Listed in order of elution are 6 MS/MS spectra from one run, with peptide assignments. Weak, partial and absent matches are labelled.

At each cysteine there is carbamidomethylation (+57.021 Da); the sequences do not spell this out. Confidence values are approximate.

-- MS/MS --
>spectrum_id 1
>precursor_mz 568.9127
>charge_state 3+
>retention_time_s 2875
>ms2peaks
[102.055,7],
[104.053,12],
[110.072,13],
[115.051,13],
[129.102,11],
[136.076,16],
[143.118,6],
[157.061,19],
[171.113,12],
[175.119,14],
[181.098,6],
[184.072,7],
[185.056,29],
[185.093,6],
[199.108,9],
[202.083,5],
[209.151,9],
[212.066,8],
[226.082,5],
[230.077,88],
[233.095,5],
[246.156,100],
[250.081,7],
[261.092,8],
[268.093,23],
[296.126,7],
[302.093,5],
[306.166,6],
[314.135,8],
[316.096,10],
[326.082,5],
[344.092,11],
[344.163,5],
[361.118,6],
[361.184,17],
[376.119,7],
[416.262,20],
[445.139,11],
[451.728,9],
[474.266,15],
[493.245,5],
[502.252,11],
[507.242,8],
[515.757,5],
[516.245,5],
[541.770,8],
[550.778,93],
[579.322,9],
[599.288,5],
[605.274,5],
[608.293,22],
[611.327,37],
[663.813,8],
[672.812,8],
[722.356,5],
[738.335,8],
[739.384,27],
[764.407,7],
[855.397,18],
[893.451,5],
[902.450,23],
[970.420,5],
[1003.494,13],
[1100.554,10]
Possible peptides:
* NN[Deamidated]MEDPTYQHIDAR, 55%
* N[Deamidated]NMEDPTYQHIDAR, 40%
Annotated peaks, assuming the first: y1 = 175.12, y2 = 246.16, y3 = 361.18, y3²⁺ = 181.10, y4 = 474.27, y5 = 611.33, y5²⁺ = 306.17, y6 = 739.38, y7 = 902.45, y7²⁺ = 451.73, y8 = 1003.49, y8²⁺ = 502.25, y9 = 1100.55, y9²⁺ = 550.78, y10²⁺ = 608.29, y11²⁺ = 672.81, y12²⁺ = 738.34, b2 = 230.08, b3 = 361.12, y6-NH3 = 722.36, y8-H2O²⁺ = 493.25, y9-H2O²⁺ = 541.77, y10-H2O²⁺ = 599.29, y11-H2O²⁺ = 663.81, b2-H2O = 212.07, b3-NH3 = 344.09, a2 = 202.08, internal PT-CO = 171.11, internal PT = 199.11, internal ME-CO = 233.10, internal ME = 261.09, internal DPT-H2O = 296.13, internal DPT = 314.14, internal N[Deamidated]ME = 376.12, E immonium = 102.06, M immonium = 104.05, H immonium = 110.07, Y immonium = 136.08

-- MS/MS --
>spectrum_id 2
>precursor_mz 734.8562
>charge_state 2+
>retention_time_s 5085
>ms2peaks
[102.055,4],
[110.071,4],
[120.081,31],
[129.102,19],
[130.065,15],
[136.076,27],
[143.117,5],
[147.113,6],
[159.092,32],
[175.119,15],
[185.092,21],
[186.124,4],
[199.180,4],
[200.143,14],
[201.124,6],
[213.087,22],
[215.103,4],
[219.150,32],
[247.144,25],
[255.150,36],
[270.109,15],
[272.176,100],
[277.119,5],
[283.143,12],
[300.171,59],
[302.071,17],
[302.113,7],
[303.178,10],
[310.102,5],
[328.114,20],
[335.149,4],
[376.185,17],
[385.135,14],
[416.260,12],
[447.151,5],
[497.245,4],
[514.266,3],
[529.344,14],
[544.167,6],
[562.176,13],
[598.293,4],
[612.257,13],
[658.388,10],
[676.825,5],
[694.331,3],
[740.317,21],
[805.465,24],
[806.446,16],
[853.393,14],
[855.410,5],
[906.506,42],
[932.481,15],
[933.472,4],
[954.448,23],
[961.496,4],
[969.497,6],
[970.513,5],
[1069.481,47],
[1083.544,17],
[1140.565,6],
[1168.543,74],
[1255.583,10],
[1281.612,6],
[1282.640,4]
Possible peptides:
* WLVDTLQNYCR at M+1, 99%
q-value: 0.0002
Annotated peaks: y1 = 175.12, y2 = 335.15, y4 = 612.26, y5 = 740.32, y6 = 853.39, y7 = 954.45, y8 = 1069.48, y9 = 1168.54, y10 = 1281.61, b2 = 300.17, b4 = 514.27, b8 = 970.51, a2 = 272.18, internal VD = 215.10, Y immonium = 136.08, W immonium = 159.09

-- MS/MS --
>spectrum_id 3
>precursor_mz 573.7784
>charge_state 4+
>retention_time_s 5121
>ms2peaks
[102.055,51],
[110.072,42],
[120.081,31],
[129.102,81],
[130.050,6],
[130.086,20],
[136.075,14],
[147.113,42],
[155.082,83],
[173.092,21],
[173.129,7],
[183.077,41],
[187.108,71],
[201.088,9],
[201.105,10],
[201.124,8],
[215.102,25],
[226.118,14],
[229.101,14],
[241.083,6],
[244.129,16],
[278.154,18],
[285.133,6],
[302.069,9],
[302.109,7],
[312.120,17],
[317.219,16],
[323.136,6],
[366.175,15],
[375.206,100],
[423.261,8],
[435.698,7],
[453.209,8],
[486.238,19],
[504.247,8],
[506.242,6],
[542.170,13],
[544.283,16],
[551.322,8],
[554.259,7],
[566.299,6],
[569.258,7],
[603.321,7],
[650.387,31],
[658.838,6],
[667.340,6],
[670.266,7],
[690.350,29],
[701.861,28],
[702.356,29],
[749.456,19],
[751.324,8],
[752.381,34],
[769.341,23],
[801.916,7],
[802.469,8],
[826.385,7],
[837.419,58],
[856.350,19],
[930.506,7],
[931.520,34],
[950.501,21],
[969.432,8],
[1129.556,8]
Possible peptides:
* EAEDDKVTSLDHIFSVEPMK at M+2, 99%
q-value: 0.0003
Annotated peaks: y1 = 147.11, y2 = 278.15, y3 = 375.21, y4 = 504.25, y5 = 603.32, y6 = 690.35, y7 = 837.42, y8 = 950.50, y9²⁺ = 544.28, y12²⁺ = 701.86, y13²⁺ = 752.38, y14²⁺ = 801.92, b2 = 201.09, y1-H2O = 129.10, y1-NH3 = 130.09, y4-H2O = 486.24, b2-H2O = 183.08, b3-H2O = 312.12, b5-H2O = 542.17, b6-H2O = 670.27, b7-H2O = 769.34, b8-H2O²⁺ = 435.70, a1 = 102.06, a2 = 173.09, internal VT-CO = 173.13, internal SV = 187.11, internal PM-CO = 201.11, internal VT = 201.12, internal PM = 229.10, internal DK = 244.13, internal LDH = 366.18, internal SLDH = 453.21, H immonium = 110.07, F immonium = 120.08, y12²⁺ M+1 = 702.36

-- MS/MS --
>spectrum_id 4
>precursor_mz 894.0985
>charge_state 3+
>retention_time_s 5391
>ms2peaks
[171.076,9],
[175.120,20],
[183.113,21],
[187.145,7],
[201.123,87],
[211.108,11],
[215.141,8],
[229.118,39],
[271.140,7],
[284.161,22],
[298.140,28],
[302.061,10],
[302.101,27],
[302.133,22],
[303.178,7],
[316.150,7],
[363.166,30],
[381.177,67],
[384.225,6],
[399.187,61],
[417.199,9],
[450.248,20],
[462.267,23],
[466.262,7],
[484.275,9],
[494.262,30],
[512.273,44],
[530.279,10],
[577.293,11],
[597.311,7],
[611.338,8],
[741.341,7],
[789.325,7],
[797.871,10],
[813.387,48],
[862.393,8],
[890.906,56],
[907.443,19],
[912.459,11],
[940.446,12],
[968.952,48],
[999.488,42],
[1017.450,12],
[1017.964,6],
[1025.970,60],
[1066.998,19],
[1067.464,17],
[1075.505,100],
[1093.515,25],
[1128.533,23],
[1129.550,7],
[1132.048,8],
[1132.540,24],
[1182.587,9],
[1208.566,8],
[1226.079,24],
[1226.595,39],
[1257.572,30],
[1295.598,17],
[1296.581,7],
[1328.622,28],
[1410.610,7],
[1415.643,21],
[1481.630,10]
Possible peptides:
* EVSTIVNGVGELADSDWSKDDTVSR at M+1, 99%
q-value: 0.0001
Annotated peaks: y1 = 175.12, y4 = 462.27, y5 = 577.29, y8 = 907.44, y9 = 1093.52, y10 = 1208.57, y11 = 1295.60, y12 = 1410.61, y13 = 1481.63, y13²⁺ = 741.34, y14²⁺ = 797.87, y15²⁺ = 862.39, y16²⁺ = 890.91, y17²⁺ = 940.45, y18²⁺ = 968.95, y19²⁺ = 1025.97, y20²⁺ = 1075.51, y21²⁺ = 1132.05, y22²⁺ = 1182.59, y23²⁺ = 1226.08, b2 = 229.12, b3 = 316.15, b4 = 417.20, b5 = 530.28, y19-NH3²⁺ = 1017.45, y20-NH3²⁺ = 1067.00, b2-H2O = 211.11, b3-H2O = 298.14, b4-H2O = 399.19, b5-H2O = 512.27, b6-H2O = 611.34, a2 = 201.12, internal TI-CO = 187.15, internal TI = 215.14, internal VNG = 271.14, internal IVNG = 384.23, y21²⁺ M+1 = 1132.54

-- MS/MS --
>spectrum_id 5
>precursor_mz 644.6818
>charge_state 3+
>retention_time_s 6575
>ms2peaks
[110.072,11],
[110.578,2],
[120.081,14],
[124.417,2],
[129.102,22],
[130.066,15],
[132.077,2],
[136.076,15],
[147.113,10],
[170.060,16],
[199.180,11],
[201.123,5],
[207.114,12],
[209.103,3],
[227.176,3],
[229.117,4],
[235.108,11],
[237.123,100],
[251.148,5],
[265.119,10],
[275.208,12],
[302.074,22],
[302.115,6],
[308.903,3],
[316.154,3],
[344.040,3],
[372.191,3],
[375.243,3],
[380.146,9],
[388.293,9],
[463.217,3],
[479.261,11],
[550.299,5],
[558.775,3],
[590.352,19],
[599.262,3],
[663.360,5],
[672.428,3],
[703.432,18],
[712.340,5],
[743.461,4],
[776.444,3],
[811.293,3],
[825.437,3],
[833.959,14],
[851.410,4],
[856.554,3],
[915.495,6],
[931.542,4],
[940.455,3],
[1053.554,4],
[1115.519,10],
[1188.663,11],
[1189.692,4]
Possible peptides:
* TYDLLHAWDIISDIKK at M+1, 99%
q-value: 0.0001
Annotated peaks: y1 = 147.11, y2 = 275.21, y3 = 388.29, y5 = 590.35, y6 = 703.43, y8 = 931.54, y10 = 1188.66, y11²⁺ = 663.36, y13²⁺ = 776.44, y14²⁺ = 833.96, y15²⁺ = 915.50, b2 = 265.12, b3 = 380.15, b6²⁺ = 372.19, b9 = 1115.52, y1-H2O = 129.10, a2 = 237.12, internal LL-CO = 199.18, internal IS = 201.12, internal HA = 209.10, internal LL = 227.18, internal DL = 229.12, internal LH = 251.15, internal WD = 302.12, internal DLLH = 479.26, H immonium = 110.07, Y immonium = 136.08

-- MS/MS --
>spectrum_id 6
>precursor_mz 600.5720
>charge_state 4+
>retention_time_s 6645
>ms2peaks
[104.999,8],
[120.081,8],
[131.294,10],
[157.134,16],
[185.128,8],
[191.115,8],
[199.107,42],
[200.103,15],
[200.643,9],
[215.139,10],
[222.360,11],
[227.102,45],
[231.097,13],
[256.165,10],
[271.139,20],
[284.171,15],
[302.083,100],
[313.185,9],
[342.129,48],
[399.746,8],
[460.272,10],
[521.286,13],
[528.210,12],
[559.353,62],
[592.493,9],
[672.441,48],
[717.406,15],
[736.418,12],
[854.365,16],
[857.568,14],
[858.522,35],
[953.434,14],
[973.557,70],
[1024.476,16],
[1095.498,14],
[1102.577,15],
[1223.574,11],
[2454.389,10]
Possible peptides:
* LHAQALTLAALAGAAAVEYYDHK at M+2, 90%
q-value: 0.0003
Protein match: (thale cress) hypothetical protein (At5g27760, A0A178UJ07)
Protein's organism: Arabidopsis thaliana
Annotated peaks: y2 = 284.17, y3²⁺ = 200.10, y6 = 854.37, y7 = 953.43, y8 = 1024.48, y9 = 1095.50, y11 = 1223.57, b5 = 521.29, b9²⁺ = 460.27, b7-H2O = 717.41, b10-NH3 = 973.56, internal LAA = 256.17, internal AQA = 271.14, internal QAL = 313.19

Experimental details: Taxonomy: Arabidopsis thaliana. Experimental condition: strain: Columbia-0; genotype: wild type. The enzyme used for digestion was trypsin. Fragmentation: HCD; instrument: Q Exactive HF.